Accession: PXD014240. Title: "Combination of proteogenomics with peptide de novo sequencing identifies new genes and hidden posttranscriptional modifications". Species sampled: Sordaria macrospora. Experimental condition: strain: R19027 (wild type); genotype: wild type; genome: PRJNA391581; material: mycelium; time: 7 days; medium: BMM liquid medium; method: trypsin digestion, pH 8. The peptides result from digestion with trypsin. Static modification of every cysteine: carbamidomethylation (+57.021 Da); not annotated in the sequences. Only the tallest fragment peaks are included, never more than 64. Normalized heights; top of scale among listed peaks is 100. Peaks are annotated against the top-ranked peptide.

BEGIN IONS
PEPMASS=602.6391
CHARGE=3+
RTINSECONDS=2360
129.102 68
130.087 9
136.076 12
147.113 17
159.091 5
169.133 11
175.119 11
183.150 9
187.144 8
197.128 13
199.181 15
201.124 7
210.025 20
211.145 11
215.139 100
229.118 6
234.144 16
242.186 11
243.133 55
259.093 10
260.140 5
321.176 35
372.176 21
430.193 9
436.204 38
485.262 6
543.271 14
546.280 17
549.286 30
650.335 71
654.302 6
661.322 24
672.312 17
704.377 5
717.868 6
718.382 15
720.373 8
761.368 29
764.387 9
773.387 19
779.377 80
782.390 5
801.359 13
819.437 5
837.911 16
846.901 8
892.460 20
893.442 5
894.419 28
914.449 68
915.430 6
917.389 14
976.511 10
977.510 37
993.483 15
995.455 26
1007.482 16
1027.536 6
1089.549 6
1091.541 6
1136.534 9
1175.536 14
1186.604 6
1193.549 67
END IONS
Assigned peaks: y1+ at 147.113, y2+ at 234.144, y3+ at 321.176, y4+ at 436.204, y5+ at 549.286, y6+ at 650.335, y7+ at 779.377, y8+ at 892.460, y9+ at 1007.482, y10+ at 1136.534, y11+ at 1193.549, y12++ at 661.322, y13++ at 717.868, y14++ at 782.390, b2+ at 243.133, b3+ at 372.176, b4+ at 485.262, b8+ at 914.449, b9+ at 1027.536, y1-H2O+ at 129.102, y1-NH3+ at 130.087, y7-H2O+ at 761.368, y11-H2O+ at 1175.536, y14-H2O++ at 773.387, y15-H2O++ at 837.911, a2+ at 215.139, int DI-CO at 201.124, int DI at 229.118, int LK at 242.186, int EE at 259.093, int KGED at 430.193
Hits:
* LEELKGEDIETLDSSK | 99%
Precursor mass error: +0.7 ppm; Backbone bonds with an ion: 14 of 15; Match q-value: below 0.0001; From protein: Eukaryotic translation initiation factor 3 subunit A (TIF32, A0A8S8ZVP5); Position in protein: 697-712; Organism: Sordaria macrospora; Observed mass: 1804.895 Da; Stretches of unproven order: L1-E2